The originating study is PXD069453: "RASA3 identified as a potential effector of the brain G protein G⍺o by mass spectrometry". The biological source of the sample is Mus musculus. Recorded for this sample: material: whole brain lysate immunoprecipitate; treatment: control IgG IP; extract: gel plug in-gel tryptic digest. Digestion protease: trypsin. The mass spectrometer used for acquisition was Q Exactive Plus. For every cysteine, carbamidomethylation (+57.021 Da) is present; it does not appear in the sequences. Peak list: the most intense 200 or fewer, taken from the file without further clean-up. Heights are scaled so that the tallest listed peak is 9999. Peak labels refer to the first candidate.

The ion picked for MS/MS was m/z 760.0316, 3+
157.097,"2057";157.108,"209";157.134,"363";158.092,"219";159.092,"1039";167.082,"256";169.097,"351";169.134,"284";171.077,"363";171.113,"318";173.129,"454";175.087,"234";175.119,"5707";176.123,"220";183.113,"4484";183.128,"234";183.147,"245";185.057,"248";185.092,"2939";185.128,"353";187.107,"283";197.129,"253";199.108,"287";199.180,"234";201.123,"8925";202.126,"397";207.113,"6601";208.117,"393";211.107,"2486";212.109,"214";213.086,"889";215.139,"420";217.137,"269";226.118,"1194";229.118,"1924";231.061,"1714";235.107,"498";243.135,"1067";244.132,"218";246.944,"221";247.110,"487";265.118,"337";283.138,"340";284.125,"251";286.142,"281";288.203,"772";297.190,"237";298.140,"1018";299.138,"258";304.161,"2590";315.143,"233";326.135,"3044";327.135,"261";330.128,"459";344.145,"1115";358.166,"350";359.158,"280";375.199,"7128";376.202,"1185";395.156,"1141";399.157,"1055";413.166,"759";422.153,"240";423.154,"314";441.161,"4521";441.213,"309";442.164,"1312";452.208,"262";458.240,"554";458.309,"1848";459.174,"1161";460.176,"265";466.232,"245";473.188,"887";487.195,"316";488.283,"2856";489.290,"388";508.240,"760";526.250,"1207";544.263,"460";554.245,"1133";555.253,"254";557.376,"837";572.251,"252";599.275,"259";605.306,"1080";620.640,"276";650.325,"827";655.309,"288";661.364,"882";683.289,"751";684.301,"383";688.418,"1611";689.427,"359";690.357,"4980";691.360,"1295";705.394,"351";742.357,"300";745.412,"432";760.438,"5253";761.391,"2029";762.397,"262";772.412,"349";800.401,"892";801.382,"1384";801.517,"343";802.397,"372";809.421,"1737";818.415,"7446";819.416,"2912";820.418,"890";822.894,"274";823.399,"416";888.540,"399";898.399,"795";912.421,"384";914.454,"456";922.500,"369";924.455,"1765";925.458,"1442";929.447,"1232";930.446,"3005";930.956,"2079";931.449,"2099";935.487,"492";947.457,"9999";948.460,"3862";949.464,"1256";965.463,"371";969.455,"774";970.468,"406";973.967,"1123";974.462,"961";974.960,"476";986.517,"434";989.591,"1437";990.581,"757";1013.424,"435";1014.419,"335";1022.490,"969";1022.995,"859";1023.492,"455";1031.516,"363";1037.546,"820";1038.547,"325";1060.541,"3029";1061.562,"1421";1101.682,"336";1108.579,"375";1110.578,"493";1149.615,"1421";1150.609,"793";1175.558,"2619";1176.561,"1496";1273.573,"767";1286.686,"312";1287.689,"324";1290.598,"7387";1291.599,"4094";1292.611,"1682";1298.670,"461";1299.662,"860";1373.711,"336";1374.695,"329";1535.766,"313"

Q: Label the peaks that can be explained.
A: 207.11 = a2, 175.12 = y1, 930.45 = y16++, 304.16 = a3, 930.96 = y16++ isotope, 458.31 = y4, 688.42 = y6, 989.59 = y9, 1149.62 = y10, 973.97 = y17++, 1022.49 = y18++, 974.46 = y17++ isotope, 1023.00 = y18++ isotope, 557.38 = y5, 1150.61 = y10 isotope, 288.20 = y2, 235.11 = b2, 974.96 = y17++ 2nd isotope, 1023.49 = y18++ 2nd isotope, 823.40 = y14-NH3++ isotope, 888.54 = y8, 208.12 = a2 isotope, 965.46 = y17-NH3++, 689.43 = y6 isotope, 1373.71 = y12, 1287.69 = y11 isotope, 1286.69 = y11, 822.89 = y14-NH3++, 599.28 = b6-H2O, 176.12 = y1 isotope, 158.09 = y1-NH3, 157.11 = y1-H2O

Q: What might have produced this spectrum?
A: SFPSPTQCSHCTSLMVGLIR (confidence 0.99)

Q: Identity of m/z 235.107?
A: m/z 235.107 is b2: the first 2 residues (SF), charge 1+.